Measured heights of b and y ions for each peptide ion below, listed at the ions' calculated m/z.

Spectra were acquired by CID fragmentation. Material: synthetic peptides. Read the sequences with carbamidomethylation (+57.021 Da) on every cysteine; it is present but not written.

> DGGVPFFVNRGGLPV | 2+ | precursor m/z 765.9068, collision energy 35
215.139|36 "y2",
230.077|31 "b3",
328.223|14 "y3",
329.146|69 "b4",
385.245|2 "y4",
406.243|1 "y8^2",
426.198|5 "b5",
442.266|11 "y5",
545.277|4 "b10^2",
553.311|3 "y10^2",
573.267|22 "b6",
598.367|32 "y6",
601.838|1000 "y11^2",
602.299|1000 "b12^2",
651.372|28 "y12^2",
658.841|100 "b13^2",
679.883|14 "y13^2",
707.367|109 "b14^2",
712.410|99 "y7",
720.335|54 "b7",
811.478|61 "y8",
819.404|52 "b8",
933.446|14 "b9",
958.547|62 "y9",
1089.548|47 "b10",
1105.615|24 "y10",
1146.569|11 "b11",
1202.668|449 "y11",
1203.591|222 "b12",
1301.736|2 "y12",
1316.675|676 "b13",
1358.758|1 "y13",
1413.727|1 "b14"

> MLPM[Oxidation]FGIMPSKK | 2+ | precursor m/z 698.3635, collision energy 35
245.132|23 "b2",
275.208|5 "y2",
342.185|2 "b3",
352.212|1 "y6^2",
362.240|5 "y3",
454.257|5 "y8^2",
459.293|62 "y4",
489.220|6 "b4",
527.775|5 "y9^2",
576.301|1000 "y10^2",
590.333|38 "y5",
625.311|11 "b11^2",
632.843|26 "y11^2",
636.288|16 "b5",
703.417|4 "y6",
760.439|40 "y7",
806.394|21 "b7",
907.507|47 "y8",
937.434|40 "b8",
1034.487|4 "b9",
1054.542|6 "y9",
1121.519|10 "b10",
1151.595|76 "y10",
1249.614|9 "b11",
1264.679|1 "y11"

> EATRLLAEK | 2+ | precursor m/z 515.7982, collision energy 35
147.113|43 "y1",
201.087|29 "b2",
229.622|1 "b4^2",
230.642|1 "y4^2",
276.155|110 "y2",
286.164|3 "b5^2",
287.184|1 "y5^2",
302.135|1 "b3",
342.706|1 "b6^2",
347.193|216 "y3",
365.235|18 "y6^2",
378.224|9 "b7^2",
415.758|50 "y7^2",
451.277|300 "y8^2",
458.236|51 "b4",
460.277|57 "y4",
571.320|39 "b5",
573.361|46 "y5",
684.404|305 "b6",
729.462|13 "y6",
755.441|335 "b7",
830.509|43 "y7",
884.484|612 "b8",
901.547|1000 "y8"